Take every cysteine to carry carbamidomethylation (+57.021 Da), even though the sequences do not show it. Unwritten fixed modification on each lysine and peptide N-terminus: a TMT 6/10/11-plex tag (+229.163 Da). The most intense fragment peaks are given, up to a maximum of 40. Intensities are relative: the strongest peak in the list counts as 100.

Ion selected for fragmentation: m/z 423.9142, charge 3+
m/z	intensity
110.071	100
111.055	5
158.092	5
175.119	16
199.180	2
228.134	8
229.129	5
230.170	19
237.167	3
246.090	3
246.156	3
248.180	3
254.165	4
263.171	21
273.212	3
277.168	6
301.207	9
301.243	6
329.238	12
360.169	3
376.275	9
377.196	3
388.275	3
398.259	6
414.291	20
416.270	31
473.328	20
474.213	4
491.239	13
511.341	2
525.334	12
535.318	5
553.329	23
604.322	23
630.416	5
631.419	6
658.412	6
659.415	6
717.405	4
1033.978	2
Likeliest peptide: VSHILNMAR (99%)
Elemental formula: C52[13C]4H97N16[15N]O14S
Monoisotopic mass: 1268.7226 Da
Mass error: -1.5 ppm
Bond coverage: 8 of 8
From protein: Protein phosphatase Slingshot homolog 3 (Ssh3, Q8K330)
Residues: 352-360
Protein's organism: Mus musculus
Annotation:
m/z 175.119: y1
m/z 246.156: y2
m/z 377.196: y3
m/z 491.239: y4
m/z 604.322: y5
m/z 717.405: y6
m/z 329.238: b1
m/z 416.270: b2
m/z 553.329: b3
m/z 277.168: b3(2+)
m/z 158.092: y1-NH3
m/z 229.129: y2-NH3
m/z 360.169: y3-NH3
m/z 474.213: y4-NH3
m/z 398.259: b2-H2O
m/z 535.318: b3-H2O
m/z 301.243: a1
m/z 388.275: a2
m/z 525.334: a3
m/z 228.134: LN internal
m/z 246.090: NM internal
m/z 110.071: imm. H
m/z 230.170: intact tag

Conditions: Species sampled: Mus musculus. The sample: material: primary lung fibroblasts; tmt channels: control, hypoosmotic, hyperosmotic, low temperature, high temperature (duplicates) mixed in one run. Proteolysis was carried out with trypsin. The fragmentation method was HCD, and the measurements were made on Q Exactive.